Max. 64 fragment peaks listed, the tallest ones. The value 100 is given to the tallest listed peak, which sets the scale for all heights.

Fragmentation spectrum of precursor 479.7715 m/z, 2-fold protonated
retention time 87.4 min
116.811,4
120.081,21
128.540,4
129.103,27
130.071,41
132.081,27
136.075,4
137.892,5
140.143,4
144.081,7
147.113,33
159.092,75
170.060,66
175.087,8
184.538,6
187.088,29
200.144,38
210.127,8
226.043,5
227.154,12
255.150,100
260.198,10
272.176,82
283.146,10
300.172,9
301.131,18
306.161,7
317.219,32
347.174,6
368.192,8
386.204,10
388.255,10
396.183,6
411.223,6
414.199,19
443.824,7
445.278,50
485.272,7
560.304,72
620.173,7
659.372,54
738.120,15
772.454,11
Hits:
- WLVN(deam)GAGLK, 99%
PTMs: deamidation on N4; Elemental formula: C45H71N11O12; Monoisotopic mass: 957.5284 Da; Mass error: +0.1 ppm; Bonds covered: 8 of 8; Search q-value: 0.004; Residues whose order the peaks leave open: none
Fragment annotation:
116.811,4 = ?
120.081,21 = ?
128.540,4 = ?
129.103,27 = y_1-H2O
130.071,41 = ?
132.081,27 = ?
136.075,4 = ?
137.892,5 = ?
140.143,4 = ?
144.081,7 = ?
147.113,33 = y_1
159.092,75 = imm. W
170.060,66 = ?
175.087,8 = ?
184.538,6 = ?
187.088,29 = ?
200.144,38 = ?
210.127,8 = ?
226.043,5 = ?
227.154,12 = ?
255.150,100 = ?
260.198,10 = y_2
272.176,82 = a_2
283.146,10 = ?
300.172,9 = b_2
301.131,18 = ?
306.161,7 = ?
317.219,32 = y_3
347.174,6 = ?
368.192,8 = ?
386.204,10 = ?
388.255,10 = y_4
396.183,6 = ?
411.223,6 = ?
414.199,19 = ?
443.824,7 = ?
445.278,50 = y_5
485.272,7 = ?
560.304,72 = y_6
620.173,7 = ?
659.372,54 = y_7
738.120,15 = ?
772.454,11 = y_8

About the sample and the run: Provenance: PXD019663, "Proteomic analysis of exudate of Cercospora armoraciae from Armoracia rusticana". Derived from Cercospora armoraciae. Sample conditions: material: hyphal exudate droplets; medium: potato dextrose agar; time: 20 days growth. enzyme=trypsin. Data were collected on Orbitrap Fusion Lumos.